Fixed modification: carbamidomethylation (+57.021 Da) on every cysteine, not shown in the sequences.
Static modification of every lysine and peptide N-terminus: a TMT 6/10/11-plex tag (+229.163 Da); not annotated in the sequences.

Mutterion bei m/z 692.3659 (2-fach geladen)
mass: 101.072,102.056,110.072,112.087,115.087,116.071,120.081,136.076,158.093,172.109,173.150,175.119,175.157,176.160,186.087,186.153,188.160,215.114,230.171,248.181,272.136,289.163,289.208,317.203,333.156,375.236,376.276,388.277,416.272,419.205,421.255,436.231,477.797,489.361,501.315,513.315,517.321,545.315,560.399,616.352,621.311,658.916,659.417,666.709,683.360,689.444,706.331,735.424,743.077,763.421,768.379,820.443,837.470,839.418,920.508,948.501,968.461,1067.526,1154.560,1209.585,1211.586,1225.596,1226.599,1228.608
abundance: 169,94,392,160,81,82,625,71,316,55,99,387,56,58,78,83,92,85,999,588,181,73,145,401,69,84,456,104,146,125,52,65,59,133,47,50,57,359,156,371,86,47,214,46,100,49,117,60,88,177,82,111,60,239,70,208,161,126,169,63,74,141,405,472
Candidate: SVEAFGQFGGR [99%]
Modifications: only the fixed ones; Elemental formula: C59[13C]4H95N16[15N]O18; Mass error: +1.9 ppm; Intensity explained: 58%; Bond coverage: 9 of 10; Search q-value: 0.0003; Protein match: Complement component C9 (c9, I3JYR0); Location: 59-69; Species: Oreochromis niloticus; Residues whose order the peaks leave open: none
Assignments:
y1	175.119
y3	289.163
y4	436.231
y6	621.311
y7	768.379
y8	839.418
y9	968.461
y10	1067.526
b1	317.203
b2	416.272
b3	545.315
b4	616.352
b5	763.421
b6	820.443
b7	948.501
y1-NH3	158.093
y2-NH3	215.114
y3-NH3	272.136
y4-NH3	419.205
a1	289.208
a2	388.277
a3	517.321
a5	735.424
a7	920.508
prec-H2O^2	683.360
internal GQ	186.087
internal FGQ	333.156
immonium Q	101.072
immonium E	102.056
immonium R-NH3	112.087
immonium F	120.081
tag ion	230.171

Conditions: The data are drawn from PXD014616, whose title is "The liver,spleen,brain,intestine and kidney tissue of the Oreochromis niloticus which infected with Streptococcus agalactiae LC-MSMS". In terms of species, the sample is from Oreochromis niloticus niloticus. Recorded for this sample: fraction: 5. Protease for the digest: trypsin. Acquired on Q Exactive with HCD.